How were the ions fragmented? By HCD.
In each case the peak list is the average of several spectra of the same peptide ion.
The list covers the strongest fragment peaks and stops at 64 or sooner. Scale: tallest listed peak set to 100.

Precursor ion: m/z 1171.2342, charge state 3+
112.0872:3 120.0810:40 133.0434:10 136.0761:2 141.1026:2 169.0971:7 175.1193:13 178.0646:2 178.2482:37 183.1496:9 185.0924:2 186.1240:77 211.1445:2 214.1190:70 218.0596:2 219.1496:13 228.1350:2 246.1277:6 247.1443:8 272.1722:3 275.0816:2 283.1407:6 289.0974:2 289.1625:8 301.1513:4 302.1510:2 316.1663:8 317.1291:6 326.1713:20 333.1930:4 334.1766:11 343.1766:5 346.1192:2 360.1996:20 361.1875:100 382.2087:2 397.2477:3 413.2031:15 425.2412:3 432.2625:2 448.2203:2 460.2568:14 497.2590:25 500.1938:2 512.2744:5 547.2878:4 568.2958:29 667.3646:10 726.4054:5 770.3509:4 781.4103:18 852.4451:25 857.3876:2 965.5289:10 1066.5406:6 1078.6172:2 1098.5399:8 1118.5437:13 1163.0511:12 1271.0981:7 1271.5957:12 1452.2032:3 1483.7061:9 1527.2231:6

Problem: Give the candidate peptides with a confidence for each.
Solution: NVFVSPIDVGC[Carbamidomethyl]QPVAEANAASM[Oxidation]C[Carbamidomethyl]LLANVAHANR
Certainty: high, 99%

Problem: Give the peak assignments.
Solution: 361.1875 [b3], 186.1240 [a2], 214.1190 [b2], 120.0810 [imm F], 568.2958 [y5], 852.4451 [y8], 497.2590 [y4], 360.1996 [y3], 326.1713 [int. PID], 781.4103 [y7], 413.2031 [int. SPID], 460.2568 [b4], 219.1496 [int. VF-28], 175.1193 [y1], 1271.5957 [y24^2 isotope], 334.1766 [int. FVS], 667.3646 [y6], 965.5289 [y9], 133.0434 [imm C(cam)], 183.1496 [int. PI-28], 316.1663 [int. FVS-18], 247.1443 [int. VF], 1098.5399 [y21^2], 289.1625 [y2], 1271.0981 [y24^2], 317.1291 [int. VGC[Carbamidomethyl]], 1066.5406 [y21-64^2], 343.1766 [b3-18], 333.1930 [a3], 547.2878 [b5], 397.2477 [int. VSPI], 112.0872 [imm R-17], 425.2412 [int. PIDV], 1078.6172 [y10], 432.2625 [a4], 211.1445 [int. PI], 346.1192 [int. GC[Carbamidomethyl]Q], 289.0974 [int. C[Carbamidomethyl]Q], 185.0924 [int. SP], 218.0596 [int. GC[Carbamidomethyl]]

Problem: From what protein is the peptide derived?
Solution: Keratin, type I cuticular Ha7 (KRT37, O76014), residues 22 to 54.

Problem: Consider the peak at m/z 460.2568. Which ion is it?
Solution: mz=460.2568; ion=b4; description=the first 4 residues (NVFV), charge 1+

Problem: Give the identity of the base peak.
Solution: The signal at m/z 361.1875 corresponds to b3, namely the first 3 residues (NVF), charge 1+.